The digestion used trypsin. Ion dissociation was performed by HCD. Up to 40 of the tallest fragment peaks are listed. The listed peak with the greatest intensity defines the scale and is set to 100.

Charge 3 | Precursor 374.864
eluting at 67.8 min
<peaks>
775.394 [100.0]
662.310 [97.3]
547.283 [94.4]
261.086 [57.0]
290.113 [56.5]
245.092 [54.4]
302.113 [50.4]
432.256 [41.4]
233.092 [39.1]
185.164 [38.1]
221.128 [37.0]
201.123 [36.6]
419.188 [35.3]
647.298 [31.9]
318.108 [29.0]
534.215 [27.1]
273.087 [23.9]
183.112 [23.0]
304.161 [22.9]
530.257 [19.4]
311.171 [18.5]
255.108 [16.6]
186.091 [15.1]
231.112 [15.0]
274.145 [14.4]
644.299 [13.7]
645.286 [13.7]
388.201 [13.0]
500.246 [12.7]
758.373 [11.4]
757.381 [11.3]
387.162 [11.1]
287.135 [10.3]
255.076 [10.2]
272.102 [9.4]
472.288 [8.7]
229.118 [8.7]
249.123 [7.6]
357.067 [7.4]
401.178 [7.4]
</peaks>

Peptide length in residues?
Residue count: 9.

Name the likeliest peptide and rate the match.
FTVLDDREK 99%

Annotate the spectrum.
| m/z | ion |
|---|---|
| 432.256 | y3 |
| 547.283 | y4 |
| 274.145 | y4++ |
| 662.310 | y5 |
| 775.394 | y6 |
| 388.201 | y6++ |
| 249.123 | b2 |
| 530.257 | y4-NH3 |
| 644.299 | y5-H2O |
| 645.286 | y5-NH3 |
| 757.381 | y6-H2O |
| 758.373 | y6-NH3 |
| 231.112 | b2-H2O |
| 221.128 | a2 |
| 183.112 | TV-H2O internal |
| 201.123 | TV internal |
| 229.118 | LD internal |
| 387.162 | DDR internal |
| 401.178 | DRE internal |
| 500.246 | LDDR internal |

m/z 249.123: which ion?
The peak at m/z 249.123 belongs to b2, i.e. the first 2 residues (FT), charge 1+.

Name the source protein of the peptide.
Nitroreductase family protein (CT1150, Q8KDA4), residues 126 to 134.

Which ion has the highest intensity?
m/z 775.394 represents y6, namely the last 6 residues (LDDREK), charge 1+.